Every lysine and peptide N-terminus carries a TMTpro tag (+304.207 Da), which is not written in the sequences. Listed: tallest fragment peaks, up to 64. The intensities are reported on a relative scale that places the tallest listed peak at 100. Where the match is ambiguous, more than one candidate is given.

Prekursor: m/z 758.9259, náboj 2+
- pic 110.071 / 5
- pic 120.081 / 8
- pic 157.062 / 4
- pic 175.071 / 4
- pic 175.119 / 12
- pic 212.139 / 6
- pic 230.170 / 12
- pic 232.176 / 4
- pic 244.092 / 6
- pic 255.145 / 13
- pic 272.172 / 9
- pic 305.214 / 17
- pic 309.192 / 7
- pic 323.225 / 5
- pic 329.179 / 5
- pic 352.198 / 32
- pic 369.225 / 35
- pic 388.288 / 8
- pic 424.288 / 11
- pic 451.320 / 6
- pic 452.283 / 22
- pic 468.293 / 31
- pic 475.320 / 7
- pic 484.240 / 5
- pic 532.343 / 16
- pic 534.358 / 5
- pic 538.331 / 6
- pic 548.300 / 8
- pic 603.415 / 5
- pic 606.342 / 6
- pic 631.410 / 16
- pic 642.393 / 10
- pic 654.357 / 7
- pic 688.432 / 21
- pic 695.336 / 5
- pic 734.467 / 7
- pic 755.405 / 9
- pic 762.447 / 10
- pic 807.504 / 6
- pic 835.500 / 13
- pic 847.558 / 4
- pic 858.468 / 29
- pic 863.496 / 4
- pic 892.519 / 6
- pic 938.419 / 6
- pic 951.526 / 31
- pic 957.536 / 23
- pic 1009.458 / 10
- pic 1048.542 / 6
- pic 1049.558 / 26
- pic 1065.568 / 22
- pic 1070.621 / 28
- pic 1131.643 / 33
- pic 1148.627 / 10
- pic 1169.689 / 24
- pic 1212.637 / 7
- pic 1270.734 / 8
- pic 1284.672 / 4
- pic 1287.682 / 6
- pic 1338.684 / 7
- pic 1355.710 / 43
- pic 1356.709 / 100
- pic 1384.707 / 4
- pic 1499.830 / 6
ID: FNPVTGEVPPR
Chance of being right: 0.99
Close rivals: none
PTMs: only the fixed ones
Formula: C63[13C]7H110N16[15N]2O19
Calculated monoisotopic mass: 1515.8370 Da
Mass error: +0.2 ppm
Cleavages seen: 8 of 10
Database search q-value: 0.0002
Order not shown by the fragments: P3-V4, G6-E7
Fragment assignments: 175.119 (y1); 272.172 (y2); 369.225 (y3); 468.293 (y4); 654.357 (y6); 755.405 (y7); 951.526 (y9); 1065.568 (y10); 452.283 (b1); 762.447 (b4); 863.496 (b5); 1049.558 (b7); 1148.627 (b8); 255.145 (y2-NH3); 352.198 (y3-NH3); 1048.542 (y10-NH3); 424.288 (a1); 538.331 (a2); 835.500 (a5); 484.240 (internal PVTGE); 120.081 (immonium F); 305.214 (intact tag)

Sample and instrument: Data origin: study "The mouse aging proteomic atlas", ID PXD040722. Source species: Mus musculus. Protease for the digest: trypsin. What were the spectra measured on? Orbitrap Fusion Lumos.